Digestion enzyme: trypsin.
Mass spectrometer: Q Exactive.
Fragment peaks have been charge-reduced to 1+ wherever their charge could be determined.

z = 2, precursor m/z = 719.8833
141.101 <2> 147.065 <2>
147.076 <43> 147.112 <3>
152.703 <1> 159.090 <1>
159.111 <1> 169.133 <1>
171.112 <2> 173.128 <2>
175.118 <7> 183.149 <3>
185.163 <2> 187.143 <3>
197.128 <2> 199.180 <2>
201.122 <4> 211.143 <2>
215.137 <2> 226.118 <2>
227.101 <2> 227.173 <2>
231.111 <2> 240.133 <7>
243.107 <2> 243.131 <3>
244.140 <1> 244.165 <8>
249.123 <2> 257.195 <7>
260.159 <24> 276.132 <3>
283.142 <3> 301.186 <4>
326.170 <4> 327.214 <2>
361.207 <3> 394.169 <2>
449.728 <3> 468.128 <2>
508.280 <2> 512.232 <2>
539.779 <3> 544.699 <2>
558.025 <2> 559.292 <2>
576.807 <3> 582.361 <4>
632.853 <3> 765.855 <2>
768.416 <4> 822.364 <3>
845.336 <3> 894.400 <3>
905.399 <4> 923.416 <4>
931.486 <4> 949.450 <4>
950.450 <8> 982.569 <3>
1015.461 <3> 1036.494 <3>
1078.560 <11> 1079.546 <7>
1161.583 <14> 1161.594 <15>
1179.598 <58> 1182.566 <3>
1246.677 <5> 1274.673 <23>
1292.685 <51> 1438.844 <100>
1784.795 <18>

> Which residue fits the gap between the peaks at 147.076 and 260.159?
Peak-to-peak difference 113.083; matches leucine or isoleucine (L/I), residue mass 113.084.

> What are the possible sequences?
KKPLDGEYFTLQ (99%)

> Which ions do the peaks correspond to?
  147.076 y1
  260.159 y2
  361.207 y3
  508.280 y4
  1182.566 y10
  257.195 b2
  582.361 b5
  768.416 b7
  931.486 b8
  1078.560 b9
  539.779 b9 2+
  1179.598 b10
  1292.685 b11
  243.131 y2-NH3
  1161.594 b10-H2O
  1274.673 b11-H2O
  183.149 internal-PL-CO
  187.143 internal-TL-CO
  197.128 internal-TL-H2O
  211.143 internal-PL
  215.137 internal-TL
  231.111 internal-FT-H2O
  249.123 internal-FT
  326.170 internal-PLD
  512.232 internal-PLDGE

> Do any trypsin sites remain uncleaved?
1; cleavage was missed after K1.